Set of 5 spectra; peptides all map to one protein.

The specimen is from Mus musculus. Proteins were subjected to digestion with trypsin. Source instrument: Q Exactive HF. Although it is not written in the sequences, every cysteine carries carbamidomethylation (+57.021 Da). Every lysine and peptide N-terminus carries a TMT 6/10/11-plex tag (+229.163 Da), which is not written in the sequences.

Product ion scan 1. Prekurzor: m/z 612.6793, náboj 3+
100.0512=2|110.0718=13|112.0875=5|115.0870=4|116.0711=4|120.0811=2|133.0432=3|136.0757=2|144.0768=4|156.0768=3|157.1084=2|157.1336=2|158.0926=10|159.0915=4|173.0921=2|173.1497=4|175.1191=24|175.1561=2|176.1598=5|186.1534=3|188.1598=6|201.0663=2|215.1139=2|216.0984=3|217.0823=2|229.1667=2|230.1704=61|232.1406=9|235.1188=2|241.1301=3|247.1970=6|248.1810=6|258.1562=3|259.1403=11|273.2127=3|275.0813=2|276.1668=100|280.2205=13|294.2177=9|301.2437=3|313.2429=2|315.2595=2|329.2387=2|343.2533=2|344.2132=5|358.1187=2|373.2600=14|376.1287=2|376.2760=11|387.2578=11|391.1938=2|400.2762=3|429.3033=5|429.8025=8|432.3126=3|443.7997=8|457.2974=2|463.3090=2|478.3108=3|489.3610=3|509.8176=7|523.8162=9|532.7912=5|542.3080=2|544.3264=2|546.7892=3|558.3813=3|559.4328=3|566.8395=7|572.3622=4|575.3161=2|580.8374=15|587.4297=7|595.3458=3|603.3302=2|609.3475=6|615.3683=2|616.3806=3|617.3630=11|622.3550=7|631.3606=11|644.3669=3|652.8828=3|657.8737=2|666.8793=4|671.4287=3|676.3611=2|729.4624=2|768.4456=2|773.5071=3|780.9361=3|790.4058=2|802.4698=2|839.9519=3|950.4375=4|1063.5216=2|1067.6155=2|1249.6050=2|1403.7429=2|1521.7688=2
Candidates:
#1 KWLCNTAIDTR [firm, 99%]
Ions assigned: y2 276.1668, intact tag 230.1704, y1 175.1191, b5^2+ 580.8374, b6^2+ 631.3606, b2^2+ 387.2578, y2-17 259.1403, y1-17 158.0926, b1^2+ 294.2177, b4^2+ 523.8162, b3^2+ 443.7997, b1 587.4297, b6-18^2+ 622.3550, imm R-17 112.0875, b7^2+ 666.8793, imm W 159.0915, y8 950.4375, b9^2+ 780.9361, y2-18 258.1562, imm C(cam) 133.0432, a1 559.4328, NT internal 216.0984, b2 773.5071, CN internal 275.0813, y6 676.3611, y5 575.3161, y3 391.1938, y10 1249.6050, CNT-18 internal 358.1187, b7-18^2+ 657.8737, y7 790.4058, y1-18 157.1084, DT internal 217.0823, TA internal 173.0921, y9 1063.5216, CNT internal 376.1287

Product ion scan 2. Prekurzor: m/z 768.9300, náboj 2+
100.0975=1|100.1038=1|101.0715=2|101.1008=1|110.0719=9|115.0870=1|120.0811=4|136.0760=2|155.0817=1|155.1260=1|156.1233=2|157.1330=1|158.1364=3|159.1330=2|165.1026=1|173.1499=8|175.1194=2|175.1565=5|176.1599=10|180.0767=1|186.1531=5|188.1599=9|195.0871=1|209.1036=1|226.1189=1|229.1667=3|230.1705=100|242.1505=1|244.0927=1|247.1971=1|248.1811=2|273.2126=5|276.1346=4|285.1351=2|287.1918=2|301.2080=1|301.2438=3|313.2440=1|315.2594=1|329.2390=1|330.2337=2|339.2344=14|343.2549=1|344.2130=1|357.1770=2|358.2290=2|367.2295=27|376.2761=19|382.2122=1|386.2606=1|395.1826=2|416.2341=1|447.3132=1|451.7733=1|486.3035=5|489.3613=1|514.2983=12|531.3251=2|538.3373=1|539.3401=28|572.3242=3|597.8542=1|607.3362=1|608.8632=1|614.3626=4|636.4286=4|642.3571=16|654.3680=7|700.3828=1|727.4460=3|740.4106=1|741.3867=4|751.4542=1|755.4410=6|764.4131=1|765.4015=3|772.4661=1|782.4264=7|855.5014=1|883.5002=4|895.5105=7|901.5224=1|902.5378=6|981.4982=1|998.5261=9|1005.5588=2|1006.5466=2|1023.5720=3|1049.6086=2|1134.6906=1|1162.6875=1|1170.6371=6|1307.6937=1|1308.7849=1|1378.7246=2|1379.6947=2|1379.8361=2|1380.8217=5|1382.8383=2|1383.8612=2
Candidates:
#1 HFQLQDYK [good, 90%]
Ions assigned: intact tag 230.1705, y2 539.3401, b1 367.2295, y1 376.2761, b3 642.3571, a1 339.2344, b2 514.2983, imm H 110.0719, b6 998.5261, y3 654.3680, y5 895.5105, y4 782.4264, b4 755.4410, y7 1170.6371, a2 486.3035, a3 614.3626, b5 883.5002, imm F 120.0811, FQ internal 276.1346, a4 727.4460, y6 1023.5720, y4-17 765.4015, y6-17 1006.5466, imm Y 136.0760, LQD internal 357.1770, imm Q 101.0715, y6-18 1005.5588, a5 855.5014, QD internal 244.0927, y4-18 764.4131, b6-17 981.4982, QL internal 242.1505
Probable second peptide in the scan: AKEDFLK (2+, m/z 769.48): y2 489.3613, y3 636.4286, y4 751.4542, b4 902.5378, b5 1049.6086, b6 1162.6875

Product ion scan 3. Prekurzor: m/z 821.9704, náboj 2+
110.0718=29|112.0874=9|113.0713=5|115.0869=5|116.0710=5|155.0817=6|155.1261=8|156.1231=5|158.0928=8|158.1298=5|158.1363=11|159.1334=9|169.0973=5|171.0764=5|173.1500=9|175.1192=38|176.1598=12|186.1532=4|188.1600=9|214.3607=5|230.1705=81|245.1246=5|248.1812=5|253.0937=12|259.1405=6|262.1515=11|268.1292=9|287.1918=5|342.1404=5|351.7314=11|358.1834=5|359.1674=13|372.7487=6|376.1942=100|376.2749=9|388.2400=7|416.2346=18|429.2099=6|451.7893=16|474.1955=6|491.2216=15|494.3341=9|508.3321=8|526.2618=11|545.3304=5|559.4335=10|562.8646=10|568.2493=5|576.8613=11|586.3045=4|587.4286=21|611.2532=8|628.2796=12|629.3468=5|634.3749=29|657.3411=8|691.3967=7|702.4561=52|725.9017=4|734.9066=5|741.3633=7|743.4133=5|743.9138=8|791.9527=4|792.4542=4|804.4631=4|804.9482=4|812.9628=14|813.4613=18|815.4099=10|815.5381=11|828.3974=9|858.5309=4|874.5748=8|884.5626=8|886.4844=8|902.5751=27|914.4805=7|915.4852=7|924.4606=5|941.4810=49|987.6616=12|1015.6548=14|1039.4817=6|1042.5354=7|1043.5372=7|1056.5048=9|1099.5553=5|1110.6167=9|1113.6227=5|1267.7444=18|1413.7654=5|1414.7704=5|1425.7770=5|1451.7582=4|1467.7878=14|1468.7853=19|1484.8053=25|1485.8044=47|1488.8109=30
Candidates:
#1 KDLSIHDNSR [firm, 99%]
Ions assigned: y3 376.1942, intact tag 230.1705, b2 702.4561, y8 941.4810, y1 175.1192, imm H 110.0718, b7^2+ 634.3749, b4 902.5751, b1 587.4286, p-17^2+ 813.4613, b7 1267.7444, y4 491.2216, b5 1015.6548, p-18^2+ 812.9628, y3-17 359.1674, y5 628.2796, a5 987.6616, HD internal 253.0937, b6^2+ 576.8613, b3 815.5381, y2 262.1515, a1 559.4335, imm R-17 112.0874, y7 828.3974, y9 1056.5048, y5-17 611.2532, a4 874.5748, b4-18 884.5626, y1-17 158.0928, b5^2+ 508.3321, y6 741.3633, b8^2+ 691.3967, y9-17 1039.4817, y4-17 474.1955, b9^2+ 734.9066, y3-18 358.1834, y8-17 924.4606, y2-17 245.1246, b9-18^2+ 725.9017

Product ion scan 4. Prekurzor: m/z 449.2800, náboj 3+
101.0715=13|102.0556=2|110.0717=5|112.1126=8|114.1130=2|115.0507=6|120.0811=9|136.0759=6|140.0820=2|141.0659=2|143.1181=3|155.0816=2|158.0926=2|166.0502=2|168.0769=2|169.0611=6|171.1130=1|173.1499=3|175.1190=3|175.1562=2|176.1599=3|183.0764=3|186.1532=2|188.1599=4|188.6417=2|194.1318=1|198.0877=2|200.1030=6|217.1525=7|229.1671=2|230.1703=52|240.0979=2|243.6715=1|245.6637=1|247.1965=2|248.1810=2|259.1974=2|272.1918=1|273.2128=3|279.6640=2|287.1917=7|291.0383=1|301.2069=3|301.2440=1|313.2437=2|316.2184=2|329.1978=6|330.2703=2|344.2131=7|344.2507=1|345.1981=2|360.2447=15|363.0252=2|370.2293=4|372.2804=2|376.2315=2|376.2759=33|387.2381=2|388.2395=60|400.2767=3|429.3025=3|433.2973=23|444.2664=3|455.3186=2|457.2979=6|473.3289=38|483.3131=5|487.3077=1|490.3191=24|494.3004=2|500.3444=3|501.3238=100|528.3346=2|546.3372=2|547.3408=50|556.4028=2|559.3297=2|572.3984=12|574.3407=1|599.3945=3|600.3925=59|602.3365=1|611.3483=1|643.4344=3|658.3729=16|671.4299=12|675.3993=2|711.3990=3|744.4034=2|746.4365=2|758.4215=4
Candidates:
#1 GTIVAQGGGK [firm, 99%]
Ions assigned: b3 501.3238, b2 388.2395, b4 600.3925, intact tag 230.1703, y4 547.3408, a3 473.3289, y1 376.2759, y3 490.3191, y2 433.2973, y5-17 658.3729, a2 360.2447, imm Q 101.0715, a4 572.3984, b5 671.4299, y2^2+ 217.1525, b1 287.1917, GG internal 115.0507, AQ internal 200.1030, b3-18 483.3131, b2-18 370.2293, a5 643.4344, VA-28 internal 143.1181, y5 675.3993, y1^2+ 188.6417, y6 746.4365, a1 259.1974, VA internal 171.1130, y3^2+ 245.6637

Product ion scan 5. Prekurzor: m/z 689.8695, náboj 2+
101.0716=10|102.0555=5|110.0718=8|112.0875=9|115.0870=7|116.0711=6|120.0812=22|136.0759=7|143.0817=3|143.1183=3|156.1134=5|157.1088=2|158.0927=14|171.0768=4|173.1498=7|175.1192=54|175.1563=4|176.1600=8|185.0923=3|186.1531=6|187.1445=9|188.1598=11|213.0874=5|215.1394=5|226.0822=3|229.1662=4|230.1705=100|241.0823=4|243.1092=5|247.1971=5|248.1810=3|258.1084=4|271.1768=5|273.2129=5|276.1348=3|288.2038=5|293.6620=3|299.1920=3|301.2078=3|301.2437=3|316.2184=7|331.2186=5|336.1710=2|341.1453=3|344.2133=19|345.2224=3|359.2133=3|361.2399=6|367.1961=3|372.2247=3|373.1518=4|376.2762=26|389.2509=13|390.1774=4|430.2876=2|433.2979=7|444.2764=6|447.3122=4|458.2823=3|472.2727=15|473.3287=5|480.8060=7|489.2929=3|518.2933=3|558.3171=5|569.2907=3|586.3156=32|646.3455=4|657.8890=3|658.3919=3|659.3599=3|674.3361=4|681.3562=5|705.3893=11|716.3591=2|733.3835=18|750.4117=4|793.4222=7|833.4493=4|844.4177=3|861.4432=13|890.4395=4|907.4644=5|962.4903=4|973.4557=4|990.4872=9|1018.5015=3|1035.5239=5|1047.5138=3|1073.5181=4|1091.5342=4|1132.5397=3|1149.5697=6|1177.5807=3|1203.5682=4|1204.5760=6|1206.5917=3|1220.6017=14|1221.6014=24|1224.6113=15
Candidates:
#1 NQNFQETLR [firm, 99%]
Ions assigned: intact tag 230.1705, y1 175.1192, b3 586.3156, imm F 120.0812, b1 344.2133, b4 733.3835, b2 472.2727, y1-17 158.0927, b5 861.4432, y3 389.2509, a4 705.3893, imm Q 101.0716, b6 990.4872, imm R-17 112.0875, a1 316.2184, y6 793.4222, a2 444.2764, y2 288.2038, y8 1035.5239, imm E 102.0555, p-17^2+ 681.3562, y2-17 271.1768, a3 558.3171, y7 907.4644, b7 1091.5342, a5 833.4493, b6-17 973.4557, a6 962.4903, y7-17 890.4395, b7-18 1073.5181, QNF internal 390.1774, b5-17 844.4177, y8-17 1018.5015, y4 518.2933, y3-17 372.2247, b3-17 569.2907, y1-18 157.1088, b4-17 716.3591

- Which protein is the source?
  Protein unc-45 homolog B (Unc45b, Q8CGY6).

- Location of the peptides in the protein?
  HFQLQDYK (16-23), NQNFQETLR (110-118), KDLSIHDNSR (310-319), KWLCNTAIDTR (516-526), GTIVAQGGGK (668-677).

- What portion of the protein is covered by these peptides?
  That is 48 of 931 residues, so 5%.